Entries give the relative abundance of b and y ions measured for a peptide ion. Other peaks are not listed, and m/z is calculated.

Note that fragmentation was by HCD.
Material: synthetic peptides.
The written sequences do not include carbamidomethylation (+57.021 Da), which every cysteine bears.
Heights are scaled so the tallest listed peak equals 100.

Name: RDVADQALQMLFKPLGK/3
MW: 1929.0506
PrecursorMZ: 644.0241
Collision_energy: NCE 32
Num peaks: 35
147.113 13 y1
204.134 17 y2
272.135 2 b2
279.138 4 b5^2
317.218 4 y3
343.167 17 b6^2
345.221 3 y6^2
371.204 5 b3
378.685 34 b7^2
401.763 6 y7^2
414.271 65 y4
435.227 15 b8^2
442.241 10 b4
467.283 8 y8^2
499.257 11 b9^2
531.312 5 y9^2
542.366 19 y5
557.268 29 b5
564.777 10 b10^2
587.854 6 y10^2
621.319 1 b11^2
685.326 41 b6
689.434 33 y6
756.363 100 b7
802.519 29 y7
807.427 2 b14^2
869.448 35 b8
887.482 2 y16^2
933.559 34 y8
997.506 23 b9
1061.618 18 y9
1128.547 10 b10
1174.702 4 y10
1241.631 3 b11
1388.699 2 b12

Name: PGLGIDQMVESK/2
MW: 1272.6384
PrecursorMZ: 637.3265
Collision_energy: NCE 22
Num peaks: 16
147.113 26 y1
155.081 21 b2
234.145 97 y2
268.166 60 b3
325.187 22 b4
363.187 28 y3
438.271 51 b5
553.298 32 b6
560.289 28 y10^2
588.800 23 y11^2
721.355 74 y6
836.382 97 y7
911.466 20 b9
1006.487 100 y9
1040.508 88 b10
1176.593 58 y11

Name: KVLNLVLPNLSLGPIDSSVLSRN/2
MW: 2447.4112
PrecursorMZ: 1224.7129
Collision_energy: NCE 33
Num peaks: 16
341.255 13 b3
376.194 6 y3
455.298 12 b4
489.278 11 y4
568.382 42 b5
667.450 65 b6
762.410 100 y7
780.534 91 b7
834.949 10 y16^2
877.437 9 y8
1087.574 17 y10
1104.714 6 b10
1144.596 35 y11
1257.680 21 y12
1344.712 19 y13
1668.891 19 y16

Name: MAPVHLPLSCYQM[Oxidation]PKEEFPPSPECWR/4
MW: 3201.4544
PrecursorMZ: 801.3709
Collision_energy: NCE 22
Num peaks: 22
175.119 4 y1
203.085 4 b2
374.166 16 y5^2
466.208 3 y7^2
514.735 100 y8^2
536.265 3 b5
588.269 2 y9^2
649.349 7 b6
676.651 4 b17^3
725.674 6 b18^3
747.324 24 y5
758.025 4 b19^3
772.857 7 b13^2
790.376 10 b20^3
829.885 4 y13^2
834.356 6 y6
931.409 35 y7
1014.473 11 b17^2
1028.462 6 y8
1088.007 45 b18^2
1228.576 4 b21^2
1544.706 3 b13

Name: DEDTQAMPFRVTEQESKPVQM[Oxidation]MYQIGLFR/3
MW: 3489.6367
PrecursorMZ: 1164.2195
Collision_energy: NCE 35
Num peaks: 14
175.119 100 y1
245.077 95 b2
322.187 34 y2
360.104 91 b3
461.151 77 b4
492.293 68 y4
589.210 25 b5
605.377 32 y5
660.247 65 b6
733.436 41 y6
896.499 77 y7
1302.633 30 y10
1498.755 47 y12
1520.669 22 b13

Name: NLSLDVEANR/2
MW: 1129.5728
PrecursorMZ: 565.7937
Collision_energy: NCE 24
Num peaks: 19
175.119 1 y1
228.134 49 b2
289.162 2 y2
315.166 9 b3
360.199 6 y3
408.714 1 y7^2
428.250 1 b4
452.230 2 y8^2
489.242 13 y4
508.772 4 y9^2
543.277 3 b5
588.310 12 y5
642.346 1 b6
703.337 32 y6
771.388 1 b7
816.421 27 y7
842.425 1 b8
903.453 100 y8
1016.537 1 y9

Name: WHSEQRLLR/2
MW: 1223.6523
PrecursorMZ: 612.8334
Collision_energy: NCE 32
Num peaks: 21
175.119 92 y1
288.203 9 y2
324.146 100 b2
343.227 13 y5^2
401.287 12 y3
407.748 2 y6^2
411.178 7 b3
451.264 14 y7^2
469.236 2 b7^2
519.794 60 y8^2
525.778 5 b8^2
540.220 8 b4
557.388 2 y4
668.279 2 b5
685.447 17 y5
814.489 4 y6
824.380 7 b6
901.521 29 y7
937.464 5 b7
1038.580 3 y8
1050.548 30 b8

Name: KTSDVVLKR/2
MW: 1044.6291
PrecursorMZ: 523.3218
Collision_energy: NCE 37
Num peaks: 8
175.119 70 y1
230.150 6 b2
416.298 10 y3
515.366 14 y4
614.435 40 y5
729.462 20 y6
816.494 85 y7
917.541 100 y8

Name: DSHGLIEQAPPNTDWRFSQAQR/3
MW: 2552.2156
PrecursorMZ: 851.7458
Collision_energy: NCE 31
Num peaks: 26
175.119 18 y1
340.125 24 b3
397.147 46 b4
446.741 2 y7^2
510.231 45 b5
539.781 71 y8^2
589.305 3 y5
623.315 20 b6
647.818 2 y10^2
736.374 4 y6
752.357 15 b7
753.366 12 y12^2
801.892 100 y13^2
837.411 41 y14^2
880.416 11 b8
901.440 33 y15^2
909.432 2 b16^2
951.453 16 b9
965.961 73 y16^2
1022.503 63 y17^2
1048.506 2 b10
1078.554 12 y8
1079.045 21 y18^2
1107.556 68 y19^2
1219.602 3 y21^2
1475.676 2 b14

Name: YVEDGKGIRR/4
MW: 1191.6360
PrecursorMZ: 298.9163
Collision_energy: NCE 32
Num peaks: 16
166.114 1 y2^2
175.119 43 y1
210.478 1 y5^3
222.656 2 y3^2
229.486 7 y6^3
251.166 57 y4^2
263.139 2 b2
267.828 2 y7^3
315.214 13 y5^2
331.220 2 y2
343.725 100 y6^2
401.238 33 y7^2
444.304 1 y3
465.759 34 y8^2
501.326 10 y4
686.442 1 y6

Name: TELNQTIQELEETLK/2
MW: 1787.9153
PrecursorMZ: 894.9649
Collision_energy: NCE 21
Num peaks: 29
147.113 16 y1
231.098 31 b2
260.197 12 y2
344.182 22 b3
361.245 22 y3
458.225 29 b4
490.287 22 y4
586.283 33 b5
619.330 29 y5
666.356 7 y11^2
687.331 18 b6
723.378 35 y12^2
732.414 20 y6
779.920 100 y13^2
800.415 28 b7
844.441 5 y14^2
861.456 27 y7
928.473 11 b8
989.515 95 y8
1057.516 8 b9
1102.599 49 y9
1170.600 15 b10
1203.647 68 y10
1299.643 8 b11
1331.705 36 y11
1428.685 9 b12
1445.748 30 y12
1529.733 6 b13
1558.832 6 y13